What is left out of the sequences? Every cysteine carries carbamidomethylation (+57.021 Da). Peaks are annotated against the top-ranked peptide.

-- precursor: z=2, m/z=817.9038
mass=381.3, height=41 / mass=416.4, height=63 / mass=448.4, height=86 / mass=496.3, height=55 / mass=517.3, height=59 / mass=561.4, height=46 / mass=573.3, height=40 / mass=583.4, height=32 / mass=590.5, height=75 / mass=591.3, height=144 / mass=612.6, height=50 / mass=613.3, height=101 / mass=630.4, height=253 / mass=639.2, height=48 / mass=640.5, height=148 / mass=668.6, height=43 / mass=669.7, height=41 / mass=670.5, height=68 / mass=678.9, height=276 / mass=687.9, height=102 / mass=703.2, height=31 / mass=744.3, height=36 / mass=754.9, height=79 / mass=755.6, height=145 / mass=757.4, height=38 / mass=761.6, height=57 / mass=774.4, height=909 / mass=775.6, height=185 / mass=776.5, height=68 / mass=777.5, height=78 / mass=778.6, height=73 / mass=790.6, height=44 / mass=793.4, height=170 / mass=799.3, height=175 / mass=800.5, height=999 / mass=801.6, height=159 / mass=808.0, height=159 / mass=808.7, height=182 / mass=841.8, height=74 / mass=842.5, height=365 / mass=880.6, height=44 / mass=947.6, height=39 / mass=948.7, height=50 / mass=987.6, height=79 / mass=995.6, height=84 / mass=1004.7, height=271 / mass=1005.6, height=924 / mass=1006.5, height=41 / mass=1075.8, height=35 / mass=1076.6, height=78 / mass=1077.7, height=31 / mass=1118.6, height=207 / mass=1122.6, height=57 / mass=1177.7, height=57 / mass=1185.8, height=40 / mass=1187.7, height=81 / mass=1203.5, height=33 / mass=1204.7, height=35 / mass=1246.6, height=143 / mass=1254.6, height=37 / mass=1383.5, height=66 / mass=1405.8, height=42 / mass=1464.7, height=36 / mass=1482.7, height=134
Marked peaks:
mz,ion
381.3,y(3)
496.3,y(4)
517.3,b(4)
583.4,y(5)
612.6,b(5)-H2O
613.3,b(5)-NH3
630.4,b(5)
640.5,y(6)
678.9,y(12)-H2O^2
687.9,y(12)^2
755.6,y(7)
761.6,y(13)^2
793.4,b(6)
808.7,parent-H2O^2
842.5,y(8)
880.6,b(7)
987.6,y(9)-H2O
995.6,b(8)
1005.6,y(9)
1006.5,y(9) iso1
1118.6,y(10)
1122.6,b(10)-NH3
1246.6,y(11)
1254.6,b(11)
1464.7,b(13)-H2O
1482.7,b(13)
Peptide matches:
#1 LFQQIYSDGSDEVK(+6.02) [near certain, 99%]
Mods: a heavy SILAC label on K14
Molecular formula: C66[13C]6H109N17O26
Calculated monoisotopic mass: 1633.7931 Da
Mass error: -0.0 ppm
Share of listed intensity explained: 45%
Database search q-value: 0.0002
Protein match: Protein SGT1 homolog (Sugt1, Q9CX34)
Protein's organism: Mus musculus
Observed mass: 1633.793 Da

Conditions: Biological source: Mus musculus. The protein sample was treated with trypsin for digestion. Instrument = LTQ Orbitrap. Fragment masses are of low resolution, good to about 0.5 m/z.